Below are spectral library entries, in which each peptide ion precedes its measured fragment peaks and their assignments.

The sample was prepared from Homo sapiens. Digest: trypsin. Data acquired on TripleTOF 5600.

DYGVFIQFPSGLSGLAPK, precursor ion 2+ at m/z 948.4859
1461.819 | 79% "y14"
1392.677 | 7%
1377.729 | 7%
1368.669 | 7%
1315.755 | 22%
1315.675 | 10%
1314.823 | 8%
1314.711 | 33% "y13"
1202.631 | 11%
1201.670 | 21% "y12"
1201.606 | 16%
1184.671 | 11%
1184.605 | 24% "y12-NH3"
1183.637 | 14% "y12-H2O"
1121.456 | 13%
1073.603 | 55% "y11"
1073.545 | 21%
991.519 | 11%
970.487 | 16%
926.563 | 23%
926.527 | 73% "y10"
926.488 | 68%
843.427 | 10%
830.450 | 20%
811.424 | 13%
760.360 | 10%
742.440 | 17% "y8"
741.396 | 10%
730.347 | 10%
695.328 | 24% "b6"
694.316 | 11%
683.357 | 36%
612.323 | 17%
584.315 | 17%
571.290 | 24%
543.216 | 13%
497.257 | 20%
485.301 | 13% "y5"
482.187 | 13%
438.158 | 13%
435.178 | 30% "b4"
417.247 | 11% "internal-GVFI"
407.174 | 13%
402.206 | 11%
400.222 | 15%
389.215 | 18% "internal-FIQ"
381.143 | 23%
372.211 | 11%
355.199 | 17%
336.115 | 100% "b3"
320.147 | 13%
304.159 | 30%
279.094 | 43% "b2"
259.139 | 17%
252.122 | 14%
251.100 | 64% "a2"
244.163 | 39% "y2"
242.151 | 16%
242.107 | 17%
233.161 | 13%
221.085 | 16%
120.083 | 27% "immonium F"
Probability: 0.99